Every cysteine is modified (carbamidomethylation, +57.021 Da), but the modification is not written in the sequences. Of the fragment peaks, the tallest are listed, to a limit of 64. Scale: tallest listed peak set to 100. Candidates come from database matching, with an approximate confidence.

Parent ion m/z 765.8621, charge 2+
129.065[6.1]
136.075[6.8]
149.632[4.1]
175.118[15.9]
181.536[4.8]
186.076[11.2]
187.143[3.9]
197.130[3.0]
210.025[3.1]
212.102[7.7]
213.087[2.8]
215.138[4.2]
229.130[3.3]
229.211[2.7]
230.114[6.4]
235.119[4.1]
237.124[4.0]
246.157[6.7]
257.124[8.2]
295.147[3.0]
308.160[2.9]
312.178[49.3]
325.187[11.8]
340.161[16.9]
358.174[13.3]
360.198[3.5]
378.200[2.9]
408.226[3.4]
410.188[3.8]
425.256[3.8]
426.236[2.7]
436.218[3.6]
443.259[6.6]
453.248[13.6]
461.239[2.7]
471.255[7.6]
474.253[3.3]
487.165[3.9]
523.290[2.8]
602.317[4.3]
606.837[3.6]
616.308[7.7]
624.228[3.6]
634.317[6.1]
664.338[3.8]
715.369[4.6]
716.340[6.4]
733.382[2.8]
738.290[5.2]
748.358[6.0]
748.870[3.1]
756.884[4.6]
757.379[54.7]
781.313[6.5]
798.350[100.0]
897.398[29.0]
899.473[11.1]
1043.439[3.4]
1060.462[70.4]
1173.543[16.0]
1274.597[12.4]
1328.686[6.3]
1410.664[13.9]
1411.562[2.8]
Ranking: {"GAQTLYVPNCDHR": "99%"}
Modifications: only the fixed ones; Calculated monoisotopic mass: 1529.7045 Da; Explained intensity: 51%; Bonds covered: 8 of 12; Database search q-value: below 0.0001; Species: Homo sapiens; Precursor neutral mass: 1529.710 Da
Peaks accounted for:
1060.462: y8
312.178: y2
897.398: y7
340.161: b4-H2O
1173.543: y9
175.118: y1
453.248: b5-H2O
358.174: b4
1274.597: y10
257.124: b3
212.102: PN internal
616.308: b6-H2O
471.255: b5
136.075: imm. Y
443.259: a5
781.313: y6-NH3
230.114: QT internal
634.317: b6
129.065: b2
715.369: b7-H2O
215.138: TL internal
187.143: TL-CO internal
1043.439: y8-NH3
229.130: a3
197.130: VP internal
295.147: y2-NH3
378.200: TLY internal
733.382: b7

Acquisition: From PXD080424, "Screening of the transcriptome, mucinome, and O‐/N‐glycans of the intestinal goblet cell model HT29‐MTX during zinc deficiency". The biological material was derived from Homo sapiens. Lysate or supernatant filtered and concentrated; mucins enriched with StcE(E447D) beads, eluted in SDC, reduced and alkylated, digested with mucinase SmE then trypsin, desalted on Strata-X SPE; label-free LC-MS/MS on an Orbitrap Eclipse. The digestion used trypsin. Run on Orbitrap Eclipse, fragmented with HCD.